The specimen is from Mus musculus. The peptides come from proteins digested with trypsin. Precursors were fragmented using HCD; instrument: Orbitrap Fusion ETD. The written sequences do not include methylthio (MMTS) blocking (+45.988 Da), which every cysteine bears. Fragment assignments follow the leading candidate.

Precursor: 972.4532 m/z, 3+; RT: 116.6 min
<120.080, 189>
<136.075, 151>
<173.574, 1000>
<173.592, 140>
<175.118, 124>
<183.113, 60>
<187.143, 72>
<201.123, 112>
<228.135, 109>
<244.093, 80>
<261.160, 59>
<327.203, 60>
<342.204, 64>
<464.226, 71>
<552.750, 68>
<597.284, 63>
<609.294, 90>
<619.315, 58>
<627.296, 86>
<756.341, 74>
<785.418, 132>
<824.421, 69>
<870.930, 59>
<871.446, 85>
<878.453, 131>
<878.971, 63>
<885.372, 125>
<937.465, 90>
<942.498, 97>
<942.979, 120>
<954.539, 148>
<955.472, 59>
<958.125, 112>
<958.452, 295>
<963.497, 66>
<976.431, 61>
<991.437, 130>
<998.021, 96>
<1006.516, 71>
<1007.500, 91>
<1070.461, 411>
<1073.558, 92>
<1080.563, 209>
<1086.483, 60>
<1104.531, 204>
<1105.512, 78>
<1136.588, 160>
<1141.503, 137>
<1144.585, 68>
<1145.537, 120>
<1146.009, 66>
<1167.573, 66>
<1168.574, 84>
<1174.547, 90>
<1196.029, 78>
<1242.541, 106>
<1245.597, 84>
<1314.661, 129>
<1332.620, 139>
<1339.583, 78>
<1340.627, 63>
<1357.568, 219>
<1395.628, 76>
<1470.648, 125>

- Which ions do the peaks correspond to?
  175.118 y1 +R, 464.226 y4 +SAM, 627.296 y5 +Y, 756.341 y6 +E, 885.372 y7 +E, 1070.461 y9 +GQ, 1141.503 y10 +A, 1242.541 y11 +T, 1357.568 y12 +D, 1470.648 y13 +L, 228.135 b2 +QV, 327.203 b3 +V, 991.437 b9, 1332.620 b12 +LLD, 1339.583 y12-H2O, 824.421 b8-H2O, 1086.483 b10-H2O, 342.204 int(LLD), 136.075 immonium Y

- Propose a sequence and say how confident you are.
  #1 QVVIDGETCLLDILDTAGQEEYSAMR (0.99)

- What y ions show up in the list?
  y1, y4, y5, y6, y7, y9, y10, y11, y12 and y13.

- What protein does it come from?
  GTPase KRas (Kras, P32883), residues 43 to 68; number of other genes with the same peptide: 6.

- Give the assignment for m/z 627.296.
  m/z 627.296 is labelled y5, which refers to the last 5 residues (YSAMR), charge 1+.

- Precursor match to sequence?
  The calculated value is m/z 972.4539, and the resulting error is -0.7 ppm.